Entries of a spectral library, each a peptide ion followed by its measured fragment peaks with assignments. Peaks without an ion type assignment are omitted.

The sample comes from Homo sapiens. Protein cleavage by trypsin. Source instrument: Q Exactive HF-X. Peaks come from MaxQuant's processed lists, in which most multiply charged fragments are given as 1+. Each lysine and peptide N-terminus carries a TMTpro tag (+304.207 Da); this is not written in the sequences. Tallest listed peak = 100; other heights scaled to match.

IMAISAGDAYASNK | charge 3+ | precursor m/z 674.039
- 136.076; 55 <immonium Y>
- 159.076; 18 <internal SA>
- 207.113; 11 <internal AY-CO>
- 216.098; 7 <internal SAG>
- 235.108; 8 <internal AY>
- 244.093; 16 <internal AGD>
- 305.214; 15 <tag ion>
- 331.125; 25 <internal SAGD>
- 390.304; 7 <a1>
- 418.299; 23 <b1>
- 451.320; 26 <y1>
- 548.337; 5 <y2-NH3>
- 549.340; 32 <b2>
- 565.364; 20 <y2>
- 592.382; 4 <a3>
- 620.377; 100 <b3>
- 635.368; 5 <y3-NH3>
- 652.396; 43 <y3>
- 705.467; 5 <a4>
- 706.407; 4 <y4-NH3>
- 723.433; 30 <y4>
- 733.461; 77 <b4>
- 802.482; 56 <b5-H2O>
- 820.493; 24 <b5>
- 873.520; 18 <b6-H2O>
- 886.496; 8 <y5>
- 891.530; 4 <b6>
- 948.552; 7 <b7>
- 1045.568; 5 <b8-H2O>
- 1063.579; 18 <b8>
- 1134.616; 11 <b9>
Match probability: 99%